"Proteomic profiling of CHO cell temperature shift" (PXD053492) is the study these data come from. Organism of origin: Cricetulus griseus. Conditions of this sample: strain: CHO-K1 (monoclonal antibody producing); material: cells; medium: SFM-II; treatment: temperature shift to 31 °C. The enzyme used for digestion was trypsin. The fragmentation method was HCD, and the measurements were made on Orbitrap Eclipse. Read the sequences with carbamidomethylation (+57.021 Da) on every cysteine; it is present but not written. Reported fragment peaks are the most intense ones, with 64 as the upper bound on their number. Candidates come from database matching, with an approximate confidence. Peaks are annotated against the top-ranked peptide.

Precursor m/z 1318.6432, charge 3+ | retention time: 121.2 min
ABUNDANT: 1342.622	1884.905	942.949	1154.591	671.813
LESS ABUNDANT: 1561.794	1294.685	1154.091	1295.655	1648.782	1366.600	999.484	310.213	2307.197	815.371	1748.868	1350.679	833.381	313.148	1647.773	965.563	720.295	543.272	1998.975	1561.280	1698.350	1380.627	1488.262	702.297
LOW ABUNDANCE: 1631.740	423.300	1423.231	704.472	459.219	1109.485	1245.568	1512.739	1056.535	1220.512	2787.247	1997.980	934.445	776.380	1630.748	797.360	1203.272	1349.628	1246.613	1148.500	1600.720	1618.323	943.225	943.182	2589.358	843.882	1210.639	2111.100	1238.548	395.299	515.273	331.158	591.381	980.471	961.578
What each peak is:
y11: 1342.622
y17: 1884.905
y17^2: 942.949
y21^2 isotope: 1154.591
y11^2: 671.813
y28^2 isotope: 1561.794
y24^2: 1294.685
y21^2: 1154.091
b12: 1366.600
y18^2: 999.484
internal LPV: 310.213
y21: 2307.197
b8-H2O: 815.371
b8: 833.381
b4-H2O: 313.148
b15: 1647.773
b7: 720.295
y18 isotope: 1998.975
y28^2: 1561.280
b7-H2O: 702.297
b15-NH3 isotope: 1631.740
y26^2: 1423.231
b5: 459.219
b10: 1109.485
y10: 1245.568
y13: 1512.739
b11-H2O: 1220.512
y18: 1997.980
y17-NH3^2: 934.445
y6: 776.380
b15-NH3: 1630.748
y9: 1148.500
y22^2: 1210.639
y19: 2111.100
b11: 1238.548
b4: 331.158
internal PALPVL: 591.381
Proposed sequence: SGSVQTCIFEEQPALPVLLPTSSGLPPGWEEKQDEK (0.90)
Formula: C175H273N43O59S
Error: -8.3 ppm
Explained intensity: 74%
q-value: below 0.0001